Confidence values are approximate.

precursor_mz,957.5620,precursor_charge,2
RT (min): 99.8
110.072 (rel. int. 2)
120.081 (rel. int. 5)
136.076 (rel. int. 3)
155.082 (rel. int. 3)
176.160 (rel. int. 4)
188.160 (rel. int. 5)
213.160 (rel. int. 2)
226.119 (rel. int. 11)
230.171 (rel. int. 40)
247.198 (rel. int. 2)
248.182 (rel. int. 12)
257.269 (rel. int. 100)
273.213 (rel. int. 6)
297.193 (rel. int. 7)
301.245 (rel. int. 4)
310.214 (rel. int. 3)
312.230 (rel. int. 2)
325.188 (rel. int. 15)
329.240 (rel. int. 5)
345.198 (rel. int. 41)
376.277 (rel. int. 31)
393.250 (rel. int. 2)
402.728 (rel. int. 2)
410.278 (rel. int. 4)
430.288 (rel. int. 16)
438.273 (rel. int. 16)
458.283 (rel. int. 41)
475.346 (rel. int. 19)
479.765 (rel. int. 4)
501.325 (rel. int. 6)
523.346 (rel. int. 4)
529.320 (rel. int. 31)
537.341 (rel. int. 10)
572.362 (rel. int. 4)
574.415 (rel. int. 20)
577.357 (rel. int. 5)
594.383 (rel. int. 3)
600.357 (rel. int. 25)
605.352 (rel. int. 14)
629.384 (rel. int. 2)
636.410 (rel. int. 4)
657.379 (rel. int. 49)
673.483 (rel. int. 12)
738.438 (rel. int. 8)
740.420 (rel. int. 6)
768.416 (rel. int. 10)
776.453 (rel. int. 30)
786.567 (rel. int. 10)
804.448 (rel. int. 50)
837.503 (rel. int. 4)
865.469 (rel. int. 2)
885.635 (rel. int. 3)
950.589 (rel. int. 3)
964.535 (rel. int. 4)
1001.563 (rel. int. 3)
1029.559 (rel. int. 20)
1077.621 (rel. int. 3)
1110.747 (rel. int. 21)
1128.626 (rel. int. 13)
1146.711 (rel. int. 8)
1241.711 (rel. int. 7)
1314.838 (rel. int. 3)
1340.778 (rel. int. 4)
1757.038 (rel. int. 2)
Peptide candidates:
1) (+229.16)-VEFYPVLVGSAFK(+229.16), very high
Chemical formula: C88[13C]8H146N16[15N]2O22
Explained intensity: 28%
Protein match: Elongation factor G (fusA, P80868)
Observed mass: 1913.109 Da
Cleavage: one end was not made by the enzyme
Order not shown by the fragments: G9-S10
Interpreted peaks: b2 (458.283), tag ion (230.171), y1 (376.277), a2 (430.288), b3 (605.352), b4 (768.416), y9 (1146.711), y5 (738.438), a4 (740.420), b1 (329.240), immonium F (120.081), a3 (577.357), y6 (837.503), a1 (301.245), b6 (964.535), y2 (523.346), y3 (594.383), b7 (1077.621), y7 (950.589), internal PVL (310.214), immonium Y (136.076), internal VLV (312.230), b5 (865.469)

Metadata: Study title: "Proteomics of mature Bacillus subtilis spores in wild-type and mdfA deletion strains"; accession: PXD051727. Taxonomy: Bacillus subtilis PY79. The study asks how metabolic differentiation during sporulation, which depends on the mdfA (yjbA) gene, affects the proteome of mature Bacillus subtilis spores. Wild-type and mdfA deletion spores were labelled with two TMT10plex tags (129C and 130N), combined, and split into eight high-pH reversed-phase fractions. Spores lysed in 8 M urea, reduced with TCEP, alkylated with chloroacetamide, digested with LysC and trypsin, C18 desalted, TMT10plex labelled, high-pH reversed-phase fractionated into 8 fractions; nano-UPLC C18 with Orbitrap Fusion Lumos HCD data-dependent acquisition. Protease used: trypsin.